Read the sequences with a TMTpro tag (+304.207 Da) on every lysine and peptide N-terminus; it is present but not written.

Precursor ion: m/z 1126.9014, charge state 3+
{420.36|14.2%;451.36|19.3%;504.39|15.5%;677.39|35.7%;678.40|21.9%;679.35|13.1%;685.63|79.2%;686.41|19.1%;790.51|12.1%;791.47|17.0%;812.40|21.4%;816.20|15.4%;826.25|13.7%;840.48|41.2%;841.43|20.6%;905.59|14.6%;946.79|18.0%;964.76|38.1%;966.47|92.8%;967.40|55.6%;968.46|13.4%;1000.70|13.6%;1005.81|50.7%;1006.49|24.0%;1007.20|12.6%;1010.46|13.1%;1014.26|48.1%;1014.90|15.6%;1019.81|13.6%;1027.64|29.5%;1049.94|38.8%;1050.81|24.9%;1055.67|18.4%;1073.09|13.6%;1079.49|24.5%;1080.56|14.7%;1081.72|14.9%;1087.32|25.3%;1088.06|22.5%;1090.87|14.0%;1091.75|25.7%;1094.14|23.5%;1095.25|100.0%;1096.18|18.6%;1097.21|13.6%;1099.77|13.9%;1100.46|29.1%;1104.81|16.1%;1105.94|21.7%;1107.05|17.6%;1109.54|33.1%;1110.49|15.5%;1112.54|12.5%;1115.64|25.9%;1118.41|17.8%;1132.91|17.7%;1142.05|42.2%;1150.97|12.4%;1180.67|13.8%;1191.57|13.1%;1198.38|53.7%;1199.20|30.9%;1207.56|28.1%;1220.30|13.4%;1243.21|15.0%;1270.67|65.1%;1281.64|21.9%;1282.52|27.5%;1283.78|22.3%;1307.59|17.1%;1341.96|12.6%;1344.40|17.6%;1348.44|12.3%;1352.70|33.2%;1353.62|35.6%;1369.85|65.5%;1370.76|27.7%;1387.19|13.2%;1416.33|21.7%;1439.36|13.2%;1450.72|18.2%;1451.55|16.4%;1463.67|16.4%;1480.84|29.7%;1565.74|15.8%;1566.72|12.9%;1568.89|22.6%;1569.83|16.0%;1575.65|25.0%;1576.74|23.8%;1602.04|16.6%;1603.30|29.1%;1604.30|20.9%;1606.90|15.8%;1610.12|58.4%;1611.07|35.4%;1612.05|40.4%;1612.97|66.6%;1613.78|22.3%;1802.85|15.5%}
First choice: DESGFPKPPSYNVATTLPSYDEAER (prob. 99%)
Chemical formula: C138[13C]14H230N32[15N]4O50
Calculated mass: 3377.6913 Da
Bond coverage: 12 of 24
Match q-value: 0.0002
Protein match: NEDD4 family-interacting protein 1 (NDFIP1, Q9BT67)
Protein positions: 57-81
Taxon: Homo sapiens
Order taken from the database: E2-F5, P6-K7, P8-S10, P18-D21, E22-R25
Assigned peaks:
- b1, 420.36
- y4, 504.39
- b7^2+, 685.63
- b10^2+, 826.25
- b5, 840.48
- b5 isotope, 841.43
- b12^2+, 964.76
- y8, 966.47
- y8 isotope, 967.40
- y18^2+, 1005.81
- b13^2+, 1014.26
- b14^2+, 1049.94
- y9, 1079.49
- y9 isotope, 1080.56
- b15^2+, 1100.46
- b16^2+, 1150.97
- y10, 1180.67
- b17-18^2+, 1198.38
- b17^2+, 1207.56
- y11, 1281.64
- y12, 1352.70
- b7, 1369.85
- b7 isotope, 1370.76
- y14, 1565.74
- y14 isotope, 1566.72

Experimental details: Sample source (organism): Homo sapiens. Proteolysis: trypsin. Mass spectrometer: Orbitrap Fusion Lumos. Fragmentation method: CID. Fragment m/z values are accurate only to about 0.5.